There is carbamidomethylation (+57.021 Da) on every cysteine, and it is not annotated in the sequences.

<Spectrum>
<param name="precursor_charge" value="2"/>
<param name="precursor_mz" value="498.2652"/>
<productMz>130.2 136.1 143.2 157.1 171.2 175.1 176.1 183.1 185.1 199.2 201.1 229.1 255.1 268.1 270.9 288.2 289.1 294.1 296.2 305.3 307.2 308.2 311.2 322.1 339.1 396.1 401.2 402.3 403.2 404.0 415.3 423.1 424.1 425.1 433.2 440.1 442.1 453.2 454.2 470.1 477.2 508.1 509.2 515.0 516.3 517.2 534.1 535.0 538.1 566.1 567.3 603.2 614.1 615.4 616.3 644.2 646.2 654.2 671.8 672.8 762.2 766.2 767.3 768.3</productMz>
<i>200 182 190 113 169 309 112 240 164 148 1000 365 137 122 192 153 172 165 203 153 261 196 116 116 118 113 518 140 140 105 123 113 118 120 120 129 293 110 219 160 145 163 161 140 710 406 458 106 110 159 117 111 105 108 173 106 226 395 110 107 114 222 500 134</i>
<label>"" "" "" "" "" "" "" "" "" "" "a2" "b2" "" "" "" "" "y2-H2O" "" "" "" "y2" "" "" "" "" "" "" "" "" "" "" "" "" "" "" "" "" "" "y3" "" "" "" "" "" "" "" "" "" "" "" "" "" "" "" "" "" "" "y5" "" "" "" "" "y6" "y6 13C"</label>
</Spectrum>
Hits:
#1 DILSLFCK 0.99
Modifications: only the fixed ones; Molecular formula: C45H74N10O13S; Theoretical neutral mass: 994.5158 Da; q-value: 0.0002; Source protein: Condensation domain-containing protein (Tery_2889, Q110L5); Taxon: Trichodesmium erythraeum; Stretches of unproven order: D1-I2, S4-L5, C7-K8

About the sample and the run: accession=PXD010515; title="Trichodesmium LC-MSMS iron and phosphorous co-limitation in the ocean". Sample organism: Trichodesmium erythraeum IMS101. Sample details: strain: IMS101. enzyme=trypsin. The spectra were recorded on Orbitrap Fusion. Fragment m/z values are accurate only to about 0.5.